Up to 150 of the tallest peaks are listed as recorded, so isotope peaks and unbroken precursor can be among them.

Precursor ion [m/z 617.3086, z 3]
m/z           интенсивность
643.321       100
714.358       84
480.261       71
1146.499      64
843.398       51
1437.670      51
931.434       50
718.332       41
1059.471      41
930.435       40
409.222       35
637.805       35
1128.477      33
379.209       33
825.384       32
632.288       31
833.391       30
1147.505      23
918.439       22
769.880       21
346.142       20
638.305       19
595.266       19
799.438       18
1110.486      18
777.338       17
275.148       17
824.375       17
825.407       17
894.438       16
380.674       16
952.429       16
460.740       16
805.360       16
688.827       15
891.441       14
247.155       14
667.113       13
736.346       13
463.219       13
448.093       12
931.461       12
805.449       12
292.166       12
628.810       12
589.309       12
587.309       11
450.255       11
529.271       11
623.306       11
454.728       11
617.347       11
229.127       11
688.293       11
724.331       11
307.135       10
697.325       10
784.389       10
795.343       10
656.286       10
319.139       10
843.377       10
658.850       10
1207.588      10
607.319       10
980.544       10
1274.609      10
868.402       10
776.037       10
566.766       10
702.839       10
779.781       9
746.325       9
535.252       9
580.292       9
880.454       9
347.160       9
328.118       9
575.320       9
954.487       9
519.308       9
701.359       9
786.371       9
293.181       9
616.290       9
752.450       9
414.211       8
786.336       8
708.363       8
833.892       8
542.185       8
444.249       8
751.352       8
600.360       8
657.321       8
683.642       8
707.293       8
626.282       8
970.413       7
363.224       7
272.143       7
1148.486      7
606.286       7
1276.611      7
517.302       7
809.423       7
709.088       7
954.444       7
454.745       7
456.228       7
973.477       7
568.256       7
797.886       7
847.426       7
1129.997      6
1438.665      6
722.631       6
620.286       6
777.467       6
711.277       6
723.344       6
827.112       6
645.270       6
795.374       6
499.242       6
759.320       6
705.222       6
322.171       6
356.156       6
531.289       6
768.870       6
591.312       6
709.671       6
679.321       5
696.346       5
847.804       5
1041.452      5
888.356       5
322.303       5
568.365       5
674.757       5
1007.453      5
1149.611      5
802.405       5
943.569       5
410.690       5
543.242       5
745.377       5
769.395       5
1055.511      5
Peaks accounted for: 409.22 -> y3 +SFR | 480.26 -> y4 +A | 643.32 -> y5 +Y | 714.36 -> y6 +A | 843.40 -> y7 +E | 930.44 -> y8 +S | 1059.47 -> y9 +E | 1146.50 -> y10 +S | 1274.61 -> y11 +K | 637.81 -> y11²⁺ | 1437.67 -> y12 +Y | 768.87 -> y13²⁺ +V | 833.39 -> y14²⁺ +E | 460.74 -> b8²⁺ | 1207.59 -> b11 +SEA | 696.35 -> y6-H2O | 697.33 -> y6-NH3 | 825.38 -> y7-H2O | 1041.45 -> y9-H2O | 824.38 -> y14-H2O²⁺ | 292.17 -> YK internal | 638.31 -> y11²⁺ isotope | 833.89 -> y14²⁺ isotope | 1147.51 -> y10 isotope | 1438.67 -> y12 isotope
Leading candidate: ALEVYKSESEAYASFR
Reliability: 0.99
Modifications: none; Calculated monoisotopic mass: 1848.8894 Da; Explained intensity: 38%; Bonds covered: 12 of 15

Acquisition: Proteolytic enzyme: trypsin.